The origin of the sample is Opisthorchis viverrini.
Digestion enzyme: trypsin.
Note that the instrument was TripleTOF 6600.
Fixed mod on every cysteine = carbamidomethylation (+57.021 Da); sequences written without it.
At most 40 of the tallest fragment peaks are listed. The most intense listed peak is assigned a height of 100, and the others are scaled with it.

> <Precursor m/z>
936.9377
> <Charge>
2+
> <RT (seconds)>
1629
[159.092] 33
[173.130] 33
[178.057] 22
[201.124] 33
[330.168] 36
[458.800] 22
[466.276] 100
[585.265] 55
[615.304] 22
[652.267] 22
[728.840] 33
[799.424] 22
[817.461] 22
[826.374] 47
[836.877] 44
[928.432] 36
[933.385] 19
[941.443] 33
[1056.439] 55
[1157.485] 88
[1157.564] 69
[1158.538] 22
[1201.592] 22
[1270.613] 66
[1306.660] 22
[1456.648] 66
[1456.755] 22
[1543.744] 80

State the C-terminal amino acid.
The residue is lysine (K).

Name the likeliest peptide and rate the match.
* SLESWITDDTSGDYRK (prob. 0.99)

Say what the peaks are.
466.28 = y3, 826.37 = y7, 941.44 = y8, 1056.44 = y9, 1157.49 = y10, 1270.61 = y11, 1456.65 = y12, 728.84 = y12^2, 1543.74 = y13, 836.88 = y14^2, 201.12 = b2, 330.17 = b3, 585.27 = b5-18, 799.42 = b7-18, 173.13 = a2, 928.43 = prec-17^2, 159.09 = imm(W)

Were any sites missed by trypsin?
After R15; 1 in total.